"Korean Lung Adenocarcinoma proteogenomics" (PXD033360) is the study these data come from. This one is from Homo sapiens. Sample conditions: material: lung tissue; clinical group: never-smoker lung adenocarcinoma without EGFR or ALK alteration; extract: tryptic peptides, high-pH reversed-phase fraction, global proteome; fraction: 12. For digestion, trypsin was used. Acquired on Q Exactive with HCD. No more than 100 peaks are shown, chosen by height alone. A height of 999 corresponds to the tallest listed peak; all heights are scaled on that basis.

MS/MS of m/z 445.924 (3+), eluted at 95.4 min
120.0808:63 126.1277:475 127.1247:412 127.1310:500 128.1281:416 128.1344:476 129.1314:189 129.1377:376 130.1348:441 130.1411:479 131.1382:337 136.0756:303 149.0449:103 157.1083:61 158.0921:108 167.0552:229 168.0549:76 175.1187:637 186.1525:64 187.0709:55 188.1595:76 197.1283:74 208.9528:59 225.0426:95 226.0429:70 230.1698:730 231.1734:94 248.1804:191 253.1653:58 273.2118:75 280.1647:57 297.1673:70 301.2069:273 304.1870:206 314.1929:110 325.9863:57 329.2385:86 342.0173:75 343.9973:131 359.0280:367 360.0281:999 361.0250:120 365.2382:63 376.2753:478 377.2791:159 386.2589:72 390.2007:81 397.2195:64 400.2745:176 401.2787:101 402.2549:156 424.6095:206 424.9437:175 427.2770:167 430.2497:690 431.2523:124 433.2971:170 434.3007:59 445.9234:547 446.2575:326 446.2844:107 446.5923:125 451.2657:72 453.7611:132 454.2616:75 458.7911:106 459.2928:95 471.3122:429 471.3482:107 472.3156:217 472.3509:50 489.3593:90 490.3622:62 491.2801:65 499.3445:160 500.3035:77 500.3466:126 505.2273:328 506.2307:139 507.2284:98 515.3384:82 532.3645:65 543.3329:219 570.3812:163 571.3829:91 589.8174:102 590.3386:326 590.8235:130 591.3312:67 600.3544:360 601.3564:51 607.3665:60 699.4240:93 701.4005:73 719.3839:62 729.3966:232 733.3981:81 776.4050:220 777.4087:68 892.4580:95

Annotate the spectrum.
{"175.1187": "y1+", "607.3665": "y4+", "304.1870": "y4++", "397.2195": "y6++", "453.7611": "y7++", "301.2069": "b1+", "430.2497": "b2+", "543.3329": "b3+", "600.3544": "b4+", "729.3966": "b5+", "892.4580": "b6+", "157.1083": "y1-H2O+", "158.0921": "y1-NH3+", "314.1929": "y2-NH3+", "427.2770": "y3-NH3+", "590.3386": "y4-NH3+", "719.3839": "y5-NH3+", "776.4050": "y6-NH3+", "273.2118": "a1+", "402.2549": "a2+", "515.3384": "a3+", "701.4005": "a5+", "445.9234": "precursor+++", "136.0756": "immonium Y", "230.1698": "cleaved tag", "126.1277": "tag reporter", "127.1247": "tag reporter", "127.1310": "tag reporter", "128.1281": "tag reporter", "128.1344": "tag reporter", "129.1314": "tag reporter", "129.1377": "tag reporter", "130.1348": "tag reporter", "130.1411": "tag reporter", "131.1382": "tag reporter", "231.1734": "cleaved tag iso1", "431.2523": "b2+ iso1", "446.2575": "precursor+++ iso1", "446.5923": "precursor+++ iso2", "454.2616": "y7++ iso1", "601.3564": "b4+ iso1", "777.4087": "y6-NH3+ iso1"}

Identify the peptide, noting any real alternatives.
(+229.16)-AELGEYIRR - very strong

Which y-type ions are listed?
y1, y4, y6 and y7.

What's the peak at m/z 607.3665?
It is y4+ at m/z 607.3665: the last 4 residues (YIRR), charge 1+.

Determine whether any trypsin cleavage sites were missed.
1 missed, following R8.